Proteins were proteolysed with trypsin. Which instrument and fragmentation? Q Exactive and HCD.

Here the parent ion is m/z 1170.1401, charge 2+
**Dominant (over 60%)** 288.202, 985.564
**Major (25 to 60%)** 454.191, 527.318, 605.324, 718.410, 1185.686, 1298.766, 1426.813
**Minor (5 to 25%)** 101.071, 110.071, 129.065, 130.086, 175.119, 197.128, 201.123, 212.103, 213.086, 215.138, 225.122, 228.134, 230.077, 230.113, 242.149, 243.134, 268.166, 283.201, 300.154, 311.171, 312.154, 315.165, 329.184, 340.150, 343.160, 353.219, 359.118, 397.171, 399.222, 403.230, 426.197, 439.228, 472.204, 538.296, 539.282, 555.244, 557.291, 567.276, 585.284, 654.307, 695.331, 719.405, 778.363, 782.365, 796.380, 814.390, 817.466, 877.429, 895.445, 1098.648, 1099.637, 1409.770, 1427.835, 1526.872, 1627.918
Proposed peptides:
1. EIDGGLQTVQLSLPAVITTDLR (very high, 99%)
Modified residues: none
Mass error: -3.7 ppm
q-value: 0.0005
Measured neutral mass: 2338.266 Da
Order not shown by the fragments: E1-I2, D3-G5, Q7-T8, P14-A15
Matched peaks: 175.119: y(1), 288.202: y(2), 403.230: y(3), 605.324: y(5), 718.410: y(6), 817.466: y(7), 985.564: y(9), 1098.648: y(10), 1185.686: y(11), 1298.766: y(12), 1426.813: y(13), 243.134: b(2), 472.204: b(5), 585.284: b(6), 814.390: b(8), 225.122: b(2)-H2O, 340.150: b(3)-H2O, 397.171: b(4)-H2O, 454.191: b(5)-H2O, 567.276: b(6)-H2O, 695.331: b(7)-H2O, 796.380: b(8)-H2O, 895.445: b(9)-H2O, 215.138: a(2), 557.291: a(6), 201.123: internal TV, 212.103: internal QT-H2O, 228.134: internal VQ, 230.077: internal DGG, 230.113: internal QT, 242.149: internal LQ, 268.166: internal PAV, 311.171: internal QTV-H2O, 329.184: internal QTV, 343.160: internal IDGG, 101.071: imm Q